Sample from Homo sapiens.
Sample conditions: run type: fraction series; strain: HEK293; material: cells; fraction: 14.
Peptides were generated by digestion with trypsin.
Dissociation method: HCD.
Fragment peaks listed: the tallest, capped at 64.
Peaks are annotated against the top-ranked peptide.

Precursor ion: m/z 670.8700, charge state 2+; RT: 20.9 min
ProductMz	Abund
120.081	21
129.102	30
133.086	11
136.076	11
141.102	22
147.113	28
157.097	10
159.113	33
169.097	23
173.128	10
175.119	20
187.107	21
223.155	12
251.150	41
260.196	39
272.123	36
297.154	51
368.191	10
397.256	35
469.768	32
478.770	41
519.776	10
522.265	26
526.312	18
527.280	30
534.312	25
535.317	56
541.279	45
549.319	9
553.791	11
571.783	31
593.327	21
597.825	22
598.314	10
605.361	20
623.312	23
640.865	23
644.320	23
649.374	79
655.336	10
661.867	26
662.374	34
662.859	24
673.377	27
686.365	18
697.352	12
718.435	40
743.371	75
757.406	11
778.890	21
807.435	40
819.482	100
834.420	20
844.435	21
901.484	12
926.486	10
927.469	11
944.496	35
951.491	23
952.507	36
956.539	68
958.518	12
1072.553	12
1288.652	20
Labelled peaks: 147.113 y1+ +K, 260.196 y2+ +L, 397.256 y3+ +H, 534.312 y4+ +H, 718.435 y6+ +LA, 819.482 y7+ +T, 956.539 y8+ +H, 478.770 y8++, 535.317 y9++ +I, 157.097 b1+ +(carb)-L, 272.123 b2+ +D, 522.265 b4+ +IH, 623.312 b5+ +T, 807.435 b7+ +LA, 944.496 b8+ +H, 541.279 b9++ +H, 597.825 b10++ +L, 469.768 y8-H2O++, 526.312 y9-H2O++, 926.486 b8-H2O+, 129.102 a1+, 661.867 p-H2O++, 223.155 int. IH-CO, 251.150 int. IH, 662.374 p-H2O++ iso1
Putative peptide: (carb)-LDIHTLAHHLK
Conf.: 0.90
Modifications: carbamylation on the N-terminus
Molecular formula: C60H97N19O16
Precursor mass error: -7.9 ppm
Share of listed intensity explained: 50%
Bond coverage: 9 of 10
From protein: GTPase-activating protein and VPS9 domain-containing protein 1 (GAPVD1, Q14C86)
Species: Homo sapiens
Precursor neutral mass: 1339.725 Da
Order not fixed by the main ion series: L6-A7